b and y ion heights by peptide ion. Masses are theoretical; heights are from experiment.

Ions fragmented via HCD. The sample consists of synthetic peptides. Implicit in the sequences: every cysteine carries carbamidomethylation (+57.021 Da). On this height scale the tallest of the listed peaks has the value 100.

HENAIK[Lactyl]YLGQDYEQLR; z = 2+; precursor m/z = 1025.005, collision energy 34
175.119|35 [y1];267.109|100 [b2];288.203|4 [y2];381.152|26 [b3];416.262|19 [y3]
452.189|71 [b4];565.273|46 [b5];708.367|57 [y5];765.389|34 [b6];823.394|18 [y6]
928.452|20 [b7];951.453|5 [y7];1008.474|77 [y8];1041.536|19 [b8];1121.559|49 [y9]
1284.622|77 [y10];1484.738|81 [y11];1597.822|27 [y12];1668.859|18 [y13];1782.902|31 [y14]
1911.945|6 [y15]

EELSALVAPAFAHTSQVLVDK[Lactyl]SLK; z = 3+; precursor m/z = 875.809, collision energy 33
147.113|9 [y1];259.092|59 [b2];260.197|9 [y2];347.229|15 [y3];372.177|14 [b3]
459.209|2 [b4];530.246|11 [b5];547.345|29 [y4];643.330|7 [b6];662.372|24 [y5]
713.899|17 [y12^2];742.398|2 [b7];749.417|8 [y13^2];761.440|13 [y6];813.435|2 [b8]
822.951|12 [y14^2];858.470|6 [y15^2];874.524|20 [y7];906.996|100 [y16^2];942.515|65 [y17^2]
973.593|10 [y8];982.528|1 [b19^2];992.049|33 [y18^2];1048.591|22 [y19^2];1084.110|12 [y20^2]
1101.651|6 [y9];1127.626|13 [y21^2];1184.168|4 [y22^2];1188.683|31 [y10];1289.731|42 [y11]
1426.790|33 [y12];1437.737|2 [b14];1497.827|20 [y13];1644.896|6 [y14];1715.933|4 [y15]
1812.985|15 [y16];1884.023|5 [y17]

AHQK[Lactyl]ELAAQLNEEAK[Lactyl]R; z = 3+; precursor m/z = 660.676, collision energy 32
175.119|29 [y1];209.103|15 [b2];223.640|1 [y3^2];269.143|2 [b4^2];333.664|10 [b5^2]
337.162|11 [b3];352.682|1 [y5^2];375.235|12 [y2];390.206|22 [b6^2];409.704|4 [y6^2]
425.725|39 [b7^2];446.272|32 [y3];461.243|20 [b8^2];466.246|3 [y7^2];525.272|5 [b9^2]
530.275|3 [y8^2];537.278|12 [b4];565.794|1 [y9^2];575.315|46 [y4];581.814|7 [b10^2]
601.312|1 [y10^2];666.321|41 [b5];703.357|5 [b12^2];704.357|42 [y5];722.376|1 [y12^2]
779.405|42 [b6];818.400|100 [y6];822.434|3 [y13^2];850.442|62 [b7];886.463|1 [y14^2]
903.455|1 [b15^2];921.479|27 [b8];931.484|52 [y7];1049.537|25 [b9];1059.543|14 [y8]
1130.580|7 [y9];1162.621|4 [b10];1201.617|2 [y10];1443.744|1 [y12];1534.750|1 [b13]

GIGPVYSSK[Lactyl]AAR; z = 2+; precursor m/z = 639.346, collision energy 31
171.113|20 [b2];175.119|85 [y1];228.134|28 [b3];246.156|8 [y2];317.193|9 [y3]
325.187|1 [b4];424.255|5 [b5];481.253|6 [b9^2];516.772|2 [b10^2];517.309|4 [y4]
525.783|15 [y9^2];554.293|5 [y10^2];587.319|4 [b6];604.341|14 [y5];691.373|67 [y6]
854.437|100 [y7];953.505|17 [y8];961.499|45 [b9];1050.558|13 [y9];1107.579|14 [y10]